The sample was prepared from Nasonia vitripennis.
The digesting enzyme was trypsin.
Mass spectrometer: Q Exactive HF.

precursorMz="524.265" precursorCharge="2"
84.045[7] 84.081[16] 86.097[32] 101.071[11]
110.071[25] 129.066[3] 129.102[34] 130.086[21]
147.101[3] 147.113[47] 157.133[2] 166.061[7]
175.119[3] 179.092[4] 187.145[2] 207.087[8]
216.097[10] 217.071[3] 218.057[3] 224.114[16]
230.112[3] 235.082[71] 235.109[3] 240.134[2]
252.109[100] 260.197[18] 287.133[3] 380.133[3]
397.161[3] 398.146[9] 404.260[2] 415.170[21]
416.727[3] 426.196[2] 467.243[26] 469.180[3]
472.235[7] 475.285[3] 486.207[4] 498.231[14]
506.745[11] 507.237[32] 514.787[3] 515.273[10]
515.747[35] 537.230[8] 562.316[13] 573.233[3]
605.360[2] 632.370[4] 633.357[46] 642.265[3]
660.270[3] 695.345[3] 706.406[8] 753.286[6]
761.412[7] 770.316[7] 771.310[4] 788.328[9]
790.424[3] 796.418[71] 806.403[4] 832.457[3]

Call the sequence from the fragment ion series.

Charge 2+ and m/z 524.265 put the neutral mass of the precursor at 1046.515 Da.

Reading the y ions from the C-terminus, with water plus a proton (19.018) as the start:
y1 147.113: +128.095 = K
y2 260.197: +113.084 = L/I
y4 475.285: +215.088 = tentatively N + T, or Q + S, order unknown
y5 562.316: +87.031 = S
y6 633.357: +71.041 = A
y7 796.418: +163.061 = Y
The last y ion falls 251.10 short of MH+, which corresponds to tentatively H + N, order unknown

The b series goes from the N-terminus, and its starting value is a proton (1.007):
b2 252.109: +251.102 = tentatively H + N, order unknown
b3 415.170: +163.061 = Y
b4 486.207: +71.037 = A
b5 573.233: +87.026 = S
b6 660.270: +87.037 = S
b7 788.328: +128.058 = Q
From the last b ion to the whole peptide (MH+ - H2O): 241.18 = tentatively K + L/I, order unknown

That gives [251.102]YASSQLK; these steps do not settle the rest. I and L are not distinguished.

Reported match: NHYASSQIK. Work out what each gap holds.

Gap 251.102 -> NH (251.102)
The whole peptide comes to 1046.515 Da, against 1046.515 measured.

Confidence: 0.99
Peak identities: 147.113 (y1); 260.197 (y2); 475.285 (y4); 562.316 (y5); 633.357 (y6); 796.418 (y7); 467.243 (y8²⁺); 252.109 (b2); 415.170 (b3); 486.207 (b4); 573.233 (b5); 660.270 (b6); 788.328 (b7); 129.102 (y1-H2O); 130.086 (y1-NH3); 235.082 (b2-NH3); 397.161 (b3-H2O); 398.146 (b3-NH3); 469.180 (b4-NH3); 642.265 (b6-H2O); 770.316 (b7-H2O); 771.310 (b7-NH3); 224.114 (a2); 515.747 (parent-NH3²⁺); 235.109 (internal YA); 84.045 (immonium Q-NH3); 84.081 (immonium K-NH3); 86.097 (immonium L/I); 101.071 (immonium Q); 110.071 (immonium H)
Probable co-eluting peptide: TNAELDKTR, 2+, precursor 524.28. Ions: 175.119 (y1); 216.097 (b2); 287.133 (b3); 404.260 (y3); 632.370 (y5); 761.412 (y6)